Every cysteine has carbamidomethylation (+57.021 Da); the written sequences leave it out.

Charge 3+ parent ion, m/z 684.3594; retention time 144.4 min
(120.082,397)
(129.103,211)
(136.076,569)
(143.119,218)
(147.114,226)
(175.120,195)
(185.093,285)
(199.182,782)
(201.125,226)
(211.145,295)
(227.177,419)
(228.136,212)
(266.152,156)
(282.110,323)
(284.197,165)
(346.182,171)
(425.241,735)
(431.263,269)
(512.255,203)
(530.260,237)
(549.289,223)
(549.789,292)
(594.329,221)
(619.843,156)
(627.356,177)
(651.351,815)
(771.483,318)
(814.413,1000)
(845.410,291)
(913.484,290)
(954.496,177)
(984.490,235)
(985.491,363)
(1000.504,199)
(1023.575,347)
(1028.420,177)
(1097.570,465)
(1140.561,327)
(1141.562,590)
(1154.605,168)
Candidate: LNNSTPLVDPSVYGYGVQK
ID confidence: very strong, 99%
Modifications: none
Monoisotopic mass: 2050.0371 Da
Mass error: +9.4 ppm
Explained intensity: 47%
Cleavages seen: 9 of 18
Protein match: Far upstream element-binding protein 3 (FUBP3, Q96I24)
Measured neutral mass: 2050.056 Da
Residues the ladder does not order: L1-N2, N3-T5, P6-D9, P10-S11, G16-Q18
Peak assignments: 147.11 = y1, 431.26 = y4, 594.33 = y5, 651.35 = y6, 814.41 = y7, 913.48 = y8, 1097.57 = y10, 549.29 = y10²⁺, 228.14 = b2, 530.26 = b5, 954.50 = b9, 129.10 = y1-H2O, 512.26 = b5-H2O, 425.24 = int PLVD, 136.08 = Y immonium, 549.79 = y10²⁺ isotope

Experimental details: The sample was sourced from Homo sapiens. Experimental condition: method: Q Exactive, LC-MS/MS. Fragmentation method: HCD.